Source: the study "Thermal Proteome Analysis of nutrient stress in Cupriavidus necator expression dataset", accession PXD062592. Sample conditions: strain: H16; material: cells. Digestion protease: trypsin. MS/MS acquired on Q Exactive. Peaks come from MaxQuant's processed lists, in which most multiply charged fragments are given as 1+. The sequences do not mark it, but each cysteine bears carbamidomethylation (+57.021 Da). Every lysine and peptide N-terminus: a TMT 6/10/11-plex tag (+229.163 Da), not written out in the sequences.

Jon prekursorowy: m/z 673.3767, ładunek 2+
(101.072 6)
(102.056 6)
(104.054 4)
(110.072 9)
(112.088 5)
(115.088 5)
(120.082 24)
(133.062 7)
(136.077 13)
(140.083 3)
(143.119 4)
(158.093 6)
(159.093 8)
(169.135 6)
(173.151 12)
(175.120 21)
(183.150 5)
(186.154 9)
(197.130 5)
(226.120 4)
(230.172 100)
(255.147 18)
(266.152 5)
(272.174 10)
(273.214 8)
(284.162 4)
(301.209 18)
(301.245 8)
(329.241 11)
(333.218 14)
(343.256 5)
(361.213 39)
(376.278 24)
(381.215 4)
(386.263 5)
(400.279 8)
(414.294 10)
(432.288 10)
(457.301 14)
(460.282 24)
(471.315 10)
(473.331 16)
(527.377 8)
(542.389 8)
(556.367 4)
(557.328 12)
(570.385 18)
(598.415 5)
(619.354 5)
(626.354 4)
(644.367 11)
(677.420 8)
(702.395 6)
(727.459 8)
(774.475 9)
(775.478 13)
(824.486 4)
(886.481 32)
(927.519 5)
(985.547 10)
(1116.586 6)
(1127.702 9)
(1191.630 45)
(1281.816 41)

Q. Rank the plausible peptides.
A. {"MVPSPVSFPR": "confident"}

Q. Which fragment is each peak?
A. 230.172 = cleaved tag, 361.213 = b1, 886.481 = y8, 460.282 = b2, 120.082 = imm. F, 175.120 = y1, 255.147 = y2-NH3, 333.218 = a1, 557.328 = b3, 644.367 = b4, 272.174 = y2, 432.288 = a2, 985.547 = y9, 702.395 = y6, 158.093 = y1-NH3, 266.152 = internal-VPS-H2O, 927.519 = b7, 112.088 = imm. R-NH3, 284.162 = internal-VPS, 626.354 = b4-H2O, 381.215 = internal-VPSP, 104.054 = imm. M

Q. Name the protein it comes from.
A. LysR family transcriptional regulator (H16_A1018, Q0KCW1), residues 264 to 273.

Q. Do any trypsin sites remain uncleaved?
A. No.

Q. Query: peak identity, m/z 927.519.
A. The identity of the m/z 927.519 peak is b7: the first 7 residues (MVPSPVS), charge 1+.

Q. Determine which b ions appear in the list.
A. b1, b2, b3, b4 and b7.